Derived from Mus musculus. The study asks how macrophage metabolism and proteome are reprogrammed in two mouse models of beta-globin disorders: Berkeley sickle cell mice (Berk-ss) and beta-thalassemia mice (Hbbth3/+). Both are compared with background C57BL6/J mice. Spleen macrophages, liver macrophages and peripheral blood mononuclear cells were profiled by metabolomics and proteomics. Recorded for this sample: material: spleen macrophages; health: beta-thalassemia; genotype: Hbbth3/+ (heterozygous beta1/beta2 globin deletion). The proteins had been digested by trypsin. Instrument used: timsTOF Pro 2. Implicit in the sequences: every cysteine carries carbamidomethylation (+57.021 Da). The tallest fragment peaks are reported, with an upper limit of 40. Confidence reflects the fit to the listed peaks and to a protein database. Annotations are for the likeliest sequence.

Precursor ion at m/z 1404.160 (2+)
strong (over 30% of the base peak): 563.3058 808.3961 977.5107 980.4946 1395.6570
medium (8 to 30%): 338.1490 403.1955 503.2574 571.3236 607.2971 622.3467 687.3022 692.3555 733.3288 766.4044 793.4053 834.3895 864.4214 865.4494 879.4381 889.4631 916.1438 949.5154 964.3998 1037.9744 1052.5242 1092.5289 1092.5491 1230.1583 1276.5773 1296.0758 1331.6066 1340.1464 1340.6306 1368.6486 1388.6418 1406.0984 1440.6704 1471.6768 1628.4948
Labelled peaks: y5 at 563.3058 | b6 at 793.4053 | y8 at 808.3961 | b7 at 864.4214 | y9 at 879.4381 | a8 at 949.5154 | b8 at 977.5107 | y10 at 980.4946 | b9 at 1092.5491 | b11 at 1368.6486 | precursor-NH3²⁺ at 1395.6570
Possible peptides:
* EKLCYVALDFEQEMATAASSSSLEK 90%
Molecular formula: C120H191N29O44S2; Share of listed intensity explained: 44%; Backbone bonds with an ion: 9 of 24; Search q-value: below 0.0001; Neutral mass: 2806.305 Da